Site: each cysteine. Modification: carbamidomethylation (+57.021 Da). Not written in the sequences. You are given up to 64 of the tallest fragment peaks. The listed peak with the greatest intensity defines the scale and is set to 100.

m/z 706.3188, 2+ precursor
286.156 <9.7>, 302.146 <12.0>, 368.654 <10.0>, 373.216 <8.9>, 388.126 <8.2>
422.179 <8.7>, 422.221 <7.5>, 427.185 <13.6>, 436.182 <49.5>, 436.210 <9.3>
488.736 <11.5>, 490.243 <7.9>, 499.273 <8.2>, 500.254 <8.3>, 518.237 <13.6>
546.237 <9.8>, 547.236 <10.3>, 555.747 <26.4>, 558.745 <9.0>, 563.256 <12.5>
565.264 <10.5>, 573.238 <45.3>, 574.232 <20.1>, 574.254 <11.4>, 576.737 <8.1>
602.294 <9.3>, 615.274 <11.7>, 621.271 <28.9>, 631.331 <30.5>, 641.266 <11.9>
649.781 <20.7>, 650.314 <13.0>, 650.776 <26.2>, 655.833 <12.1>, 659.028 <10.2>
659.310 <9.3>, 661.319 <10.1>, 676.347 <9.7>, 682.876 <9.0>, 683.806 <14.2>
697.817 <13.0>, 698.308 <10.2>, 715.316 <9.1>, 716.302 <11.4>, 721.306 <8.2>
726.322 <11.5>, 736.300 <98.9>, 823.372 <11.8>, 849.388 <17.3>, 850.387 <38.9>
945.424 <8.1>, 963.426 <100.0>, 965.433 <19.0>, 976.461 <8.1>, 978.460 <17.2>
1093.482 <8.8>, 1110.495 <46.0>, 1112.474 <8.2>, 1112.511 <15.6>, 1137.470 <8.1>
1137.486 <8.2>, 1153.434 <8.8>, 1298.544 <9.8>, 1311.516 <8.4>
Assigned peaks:
- y3, 436.18
- y4, 573.24
- y5, 736.30
- y5^2, 368.65
- y6, 849.39
- y7, 963.43
- y8, 1110.50
- y8^2, 555.75
- y9^2, 621.27
- y10, 1298.54
- y10^2, 649.78
- b3, 302.15
- b5, 563.26
- b6, 676.35
- b8, 976.46
- b8^2, 488.74
- y7-18, 945.42
- y8-17, 1093.48
- y8-17^2, 547.24
- y10-17^2, 641.27
- b5-17, 546.24
- b6-17, 659.31
- parent-17^2, 697.82
Interpretation: LGMFNIYHCEK - confident, 99%
Mods: only the fixed ones
Error: -13.7 ppm

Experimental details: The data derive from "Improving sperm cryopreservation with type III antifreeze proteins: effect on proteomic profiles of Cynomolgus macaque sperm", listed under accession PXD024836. Experimental condition: organism: Macaca fascicularis; material: sperm. Proteins were subjected to digestion with trypsin. The spectra were recorded on timsTOF Pro.